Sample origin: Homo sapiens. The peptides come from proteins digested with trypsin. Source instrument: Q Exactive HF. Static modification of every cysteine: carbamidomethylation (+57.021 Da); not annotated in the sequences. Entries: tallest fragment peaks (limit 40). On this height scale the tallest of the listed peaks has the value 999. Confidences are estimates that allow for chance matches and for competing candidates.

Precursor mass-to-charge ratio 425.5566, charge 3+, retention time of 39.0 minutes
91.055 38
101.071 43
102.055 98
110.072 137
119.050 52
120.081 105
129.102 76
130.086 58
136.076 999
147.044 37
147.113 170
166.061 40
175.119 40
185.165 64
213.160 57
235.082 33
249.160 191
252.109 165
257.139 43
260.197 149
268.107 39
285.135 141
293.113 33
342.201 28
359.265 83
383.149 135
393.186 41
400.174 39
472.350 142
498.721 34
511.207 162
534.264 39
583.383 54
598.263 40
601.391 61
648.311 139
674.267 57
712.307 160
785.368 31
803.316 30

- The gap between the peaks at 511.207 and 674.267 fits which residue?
  With a residue mass of 163.063, tyrosine (Y) matches the gap of 163.060.

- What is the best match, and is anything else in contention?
  NHMQYEIVIK, 99%

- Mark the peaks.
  {"101.071": "Imm-Q", "102.055": "Imm-E", "110.072": "Imm-H", "129.102": "y1-H2O", "130.086": "y1-NH3", "136.076": "Imm-Y", "147.113": "y1", "185.165": "internal-IV-CO", "213.160": "internal-IV", "235.082": "b2-NH3", "252.109": "b2", "260.197": "y2", "293.113": "internal-YE", "342.201": "internal-EIV", "359.265": "y3", "383.149": "b3", "472.350": "y4", "511.207": "b4", "583.383": "y5-H2O", "601.391": "y5", "674.267": "b5", "803.316": "b6"}

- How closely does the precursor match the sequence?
  The theoretical m/z is 425.5569, which gives an error of -0.7 ppm.

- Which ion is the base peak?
  That's Imm-Y at m/z 136.076, in other words the immonium ion of tyrosine.

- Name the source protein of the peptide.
  Inter-alpha-trypsin inhibitor heavy chain H1 (ITIH1, P19827), residues 171 to 180.

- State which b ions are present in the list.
  b2, b3, b4, b5 and b6.